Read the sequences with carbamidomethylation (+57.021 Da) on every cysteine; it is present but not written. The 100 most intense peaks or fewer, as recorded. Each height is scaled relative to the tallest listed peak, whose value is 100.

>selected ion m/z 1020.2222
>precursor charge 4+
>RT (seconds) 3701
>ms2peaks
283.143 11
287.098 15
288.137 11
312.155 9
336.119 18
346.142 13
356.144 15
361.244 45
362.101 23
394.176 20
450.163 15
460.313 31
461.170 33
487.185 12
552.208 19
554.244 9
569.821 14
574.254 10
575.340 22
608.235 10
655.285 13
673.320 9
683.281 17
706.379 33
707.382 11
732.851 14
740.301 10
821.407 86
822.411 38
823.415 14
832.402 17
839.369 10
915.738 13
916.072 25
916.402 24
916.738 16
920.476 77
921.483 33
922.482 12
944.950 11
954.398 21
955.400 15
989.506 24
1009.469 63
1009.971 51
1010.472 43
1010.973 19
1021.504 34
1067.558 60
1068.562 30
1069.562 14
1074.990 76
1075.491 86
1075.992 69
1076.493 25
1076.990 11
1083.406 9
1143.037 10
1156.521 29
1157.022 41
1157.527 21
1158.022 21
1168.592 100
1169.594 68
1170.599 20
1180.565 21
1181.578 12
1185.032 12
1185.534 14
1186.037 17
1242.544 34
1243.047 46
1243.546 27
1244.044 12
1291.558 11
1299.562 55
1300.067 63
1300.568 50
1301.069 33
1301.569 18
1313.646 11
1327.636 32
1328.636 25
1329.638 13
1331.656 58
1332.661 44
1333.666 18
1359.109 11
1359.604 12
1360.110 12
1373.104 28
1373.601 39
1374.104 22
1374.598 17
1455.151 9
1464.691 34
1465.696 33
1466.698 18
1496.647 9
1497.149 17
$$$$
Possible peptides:
1. LCEEHGVDLIFHPTPEEM(ox)YGDNFYTFVDMDVLTK [90%]
Formula: C183H265N41O59S3
Calculated mass: 4076.8158 Da
Precursor error: +10.7 ppm
Matched intensity: 32%
Cleavages seen: 8 of 33
Organism: Roseburia intestinalis
Annotation: 287.098 = int(GDN) | 336.119 = int(YGD) | 346.142 = int(VDM) | 356.144 = int(PEE) | 361.244 = y3+ | 362.101 = int(DMD) | 450.163 = int(YGDN) | 460.313 = y4+ | 461.170 = int(VDMD) | 554.244 = int(PTPEE) | 575.340 = y5+ | 706.379 = y6+ | 707.382 = y6+ isotope | 821.407 = y7+ | 822.411 = y7+ isotope | 823.415 = y7+ 2nd isotope | 920.476 = y8+ | 921.483 = y8+ isotope | 922.482 = y8+ 2nd isotope | 1168.592 = y10+ | 1169.594 = y10+ isotope | 1170.599 = y10+ 2nd isotope | 1313.646 = y11-H2O+ | 1331.656 = y11+ | 1332.661 = y11+ isotope | 1333.666 = y11+ 2nd isotope

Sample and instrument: The sample is from Roseburia intestinalis L1-82. Sample conditions: strain: L1-82; genome: PRJNA30005; medium: YCFA with 0.5% glucose; time: mid-exponential phase. Proteolysis: trypsin. How were the spectra acquired? On Q Exactive, using HCD.